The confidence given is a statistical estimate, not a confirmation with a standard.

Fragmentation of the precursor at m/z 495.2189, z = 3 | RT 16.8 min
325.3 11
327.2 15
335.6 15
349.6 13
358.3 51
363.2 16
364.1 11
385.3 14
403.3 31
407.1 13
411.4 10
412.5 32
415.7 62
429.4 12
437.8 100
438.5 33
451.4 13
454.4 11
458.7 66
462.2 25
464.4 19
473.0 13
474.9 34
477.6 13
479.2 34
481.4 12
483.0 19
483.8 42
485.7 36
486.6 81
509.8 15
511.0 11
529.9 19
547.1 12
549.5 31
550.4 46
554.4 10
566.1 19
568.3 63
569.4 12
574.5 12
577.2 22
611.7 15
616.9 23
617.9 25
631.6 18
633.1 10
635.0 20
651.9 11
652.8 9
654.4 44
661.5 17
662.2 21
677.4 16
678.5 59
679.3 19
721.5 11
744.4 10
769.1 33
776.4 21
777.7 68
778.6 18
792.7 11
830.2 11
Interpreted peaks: 458.7 [y7^2+] | 568.3 [b5] | 415.7 [b7^2+] | 358.3 [b6^2+] | 654.4 [y5] | 611.7 [b10^2+] | 385.3 [y6^2+] | 473.0 [b8^2+] | 569.4 [b5 isotope] | 325.3 [b3] | 554.4 [b9^2+]
Match: RPAENFDNYDDK
Confidence: 0.98
Calculated monoisotopic mass: 1482.6375 Da
Mass error: -1.8 ppm
Intensity explained: 22%
Backbone bonds with an ion: 7 of 11
Species: Anaerotignum neopropionicum
Precursor neutral mass: 1482.635 Da

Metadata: Organisms in this study: Acetobacterium wieringae and Anaerotignum neopropionicum DSM 3847. Sample conditions: strain: Acetobacterium wieringae strain JM + Anaerotignum neopropionicum DSM 3847; material: cell pellet; treatment: carbon monoxide with 20 mM acetate; medium: basal medium with 1 mM formate, 0.1 g/L yeast extract, 20 mM acetate, CO/N2/CO2 (50:30:20) headspace; time: day 15; extract: SDS lysate, in-gel trypsin digest; fraction: gel slice 2. The protease used was trypsin. Note that the data were acquired on LTQ Orbitrap with CID fragmentation. Fragment m/z values are accurate only to about 0.5.